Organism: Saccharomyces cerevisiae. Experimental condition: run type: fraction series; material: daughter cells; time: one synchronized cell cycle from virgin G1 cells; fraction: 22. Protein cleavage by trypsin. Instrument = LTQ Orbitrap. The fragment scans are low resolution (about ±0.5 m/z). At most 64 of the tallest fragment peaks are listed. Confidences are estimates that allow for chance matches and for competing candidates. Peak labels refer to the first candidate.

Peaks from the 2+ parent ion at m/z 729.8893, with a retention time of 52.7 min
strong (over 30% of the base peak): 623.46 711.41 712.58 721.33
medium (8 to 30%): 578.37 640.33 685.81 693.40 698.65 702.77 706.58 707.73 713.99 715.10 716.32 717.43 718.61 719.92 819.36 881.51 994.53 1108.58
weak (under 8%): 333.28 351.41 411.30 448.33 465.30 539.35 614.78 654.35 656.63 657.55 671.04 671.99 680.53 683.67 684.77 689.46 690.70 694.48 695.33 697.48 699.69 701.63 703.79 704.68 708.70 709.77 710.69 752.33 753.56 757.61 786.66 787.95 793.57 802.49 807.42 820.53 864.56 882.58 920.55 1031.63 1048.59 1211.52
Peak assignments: 411.30 y3 +YTK; 539.35 y5 +GA; 640.33 y6 +T; 753.56 y7 +I; 881.51 y8 +Q; 994.53 y9 +I; 1108.58 y10 +N; 623.46 y11^2 +H; 578.37 b5; 819.36 b7 +QI; 920.55 b8 +T; 1048.59 b10 +GA; 1211.52 b11 +Y; 864.56 y8-NH3; 333.28 b3-H2O; 448.33 b4-NH3; 802.49 b7-NH3; 1031.63 b10-NH3; 721.33 parent-H2O^2; 820.53 b7 isotope; 882.58 y8 isotope
Peptide: VNHNIQITGAYTK (very strong, 99%)
Modifications: none | Chemical formula: C64H103N19O20 | Monoisotopic mass: 1457.7627 Da | Error: +0.9 ppm | Intensity explained: 37% | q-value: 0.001 | Order taken from the database: V1-N2, G9-A10, T12-K13